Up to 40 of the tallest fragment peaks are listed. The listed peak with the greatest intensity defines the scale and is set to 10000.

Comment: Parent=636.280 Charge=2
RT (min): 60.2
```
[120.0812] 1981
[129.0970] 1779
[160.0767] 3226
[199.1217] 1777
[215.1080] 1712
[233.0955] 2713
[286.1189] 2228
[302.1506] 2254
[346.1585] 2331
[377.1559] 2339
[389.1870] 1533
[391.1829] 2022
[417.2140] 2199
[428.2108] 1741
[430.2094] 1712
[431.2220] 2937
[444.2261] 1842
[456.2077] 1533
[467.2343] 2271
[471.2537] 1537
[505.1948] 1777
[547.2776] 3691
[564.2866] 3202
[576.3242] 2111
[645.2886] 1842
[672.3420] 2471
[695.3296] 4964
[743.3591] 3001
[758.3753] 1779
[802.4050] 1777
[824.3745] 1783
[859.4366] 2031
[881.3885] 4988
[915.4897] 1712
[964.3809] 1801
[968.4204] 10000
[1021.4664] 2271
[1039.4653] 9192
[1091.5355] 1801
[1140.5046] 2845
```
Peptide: MTASGEMFNQR
P(correct): 99%
Mods: none
Monoisotopic mass: 1270.5434 Da
Share of listed intensity explained: 45%
Backbone bonds with an ion: 8 of 10
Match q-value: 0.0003
Measured neutral mass: 1270.545 Da
Identified fragments:
mz,ion
417.2140,y3
564.2866,y4
695.3296,y5
824.3745,y6
881.3885,y7
968.4204,y8
1039.4653,y9
1140.5046,y10
233.0955,b2
1021.4664,y9-H2O
286.1189,b3-H2O
120.0812,F immonium

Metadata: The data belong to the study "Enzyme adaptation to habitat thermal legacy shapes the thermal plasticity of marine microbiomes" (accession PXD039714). The sample: organism: marine sediment microbial community; material: marine sediment proteome. The protease used was trypsin. Acquired on TripleTOF 5600.